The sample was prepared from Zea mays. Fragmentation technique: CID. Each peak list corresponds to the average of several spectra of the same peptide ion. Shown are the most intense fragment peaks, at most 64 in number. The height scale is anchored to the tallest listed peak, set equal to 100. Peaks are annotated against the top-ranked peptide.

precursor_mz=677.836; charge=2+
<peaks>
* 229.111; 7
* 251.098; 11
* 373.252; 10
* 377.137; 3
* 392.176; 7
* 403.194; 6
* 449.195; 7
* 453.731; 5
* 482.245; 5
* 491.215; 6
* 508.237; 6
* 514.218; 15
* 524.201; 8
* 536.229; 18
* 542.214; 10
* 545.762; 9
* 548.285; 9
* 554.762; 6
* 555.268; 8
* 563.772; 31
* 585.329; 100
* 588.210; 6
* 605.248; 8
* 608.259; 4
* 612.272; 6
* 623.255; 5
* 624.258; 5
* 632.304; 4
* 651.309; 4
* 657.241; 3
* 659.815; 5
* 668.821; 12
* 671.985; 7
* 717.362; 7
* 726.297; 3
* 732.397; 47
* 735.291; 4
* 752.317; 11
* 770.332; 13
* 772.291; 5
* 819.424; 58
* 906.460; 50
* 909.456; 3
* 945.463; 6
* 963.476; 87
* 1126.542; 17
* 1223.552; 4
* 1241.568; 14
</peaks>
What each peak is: y3 +VVR = 373.252; y5 +PD = 585.329; y6 +F = 732.397; y7 +S = 819.424; y8 +S = 906.460; y8^2 = 453.731; y9 +G = 963.476; y9^2 = 482.245; y10 +Y = 1126.542; y10^2 = 563.772; y11 +D = 1241.568; b2 +LD = 229.111; b3 +Y = 392.176; b4 +G = 449.195; b5 +S = 536.229; b6 +S = 623.255; b7 +F = 770.332; y9-H2O = 945.463; y10-H2O^2 = 554.762; y10-NH3^2 = 555.268; y11-H2O = 1223.552; y11-H2O^2 = 612.272; b6-H2O = 605.248; b7-H2O = 752.317; a5 = 508.237; parent-H2O^2 = 668.821
Putative IDs: {"LDYGSSFPDVVR": "99%"}
Matched intensity: 80% | Order taken from the database: P8-D9, V10-R12